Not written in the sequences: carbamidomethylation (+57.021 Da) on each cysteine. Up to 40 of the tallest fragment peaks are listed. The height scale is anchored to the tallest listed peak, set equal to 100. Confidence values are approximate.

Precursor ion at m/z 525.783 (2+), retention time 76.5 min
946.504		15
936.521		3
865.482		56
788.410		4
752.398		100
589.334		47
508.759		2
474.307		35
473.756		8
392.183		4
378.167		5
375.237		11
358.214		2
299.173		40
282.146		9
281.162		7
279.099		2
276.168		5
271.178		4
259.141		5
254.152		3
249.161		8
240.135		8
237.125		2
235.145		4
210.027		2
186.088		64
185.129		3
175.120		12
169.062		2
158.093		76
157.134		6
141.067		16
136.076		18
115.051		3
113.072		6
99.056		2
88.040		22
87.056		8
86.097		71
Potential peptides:
  NALYDVVTR 95%
Molecular formula: C46H75N13O15; Calculated monoisotopic mass: 1049.5506 Da; Intensity explained: 88%; Cleavages seen: 8 of 8; Order taken from the database: none
Peaks accounted for:
ion	m/z
immonium L/I	86.097
a1	87.056
immonium D	88.040
immonium Y	136.076
int AL-CO	157.134
a2	158.093
b2-NH3	169.062
y1	175.120
int AL	185.129
b2	186.088
y2-NH3	259.141
a3	271.178
y2	276.168
int YD	279.099
b3-H2O	281.162
b3-NH3	282.146
b3	299.173
y3-NH3	358.214
y3	375.237
int YDV	378.167
int LYD	392.183
y4	474.307
y5	589.334
y6	752.398
y7	865.482
y8	936.521

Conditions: Proteolysis: trypsin. Mass spectrometer: Q Exactive.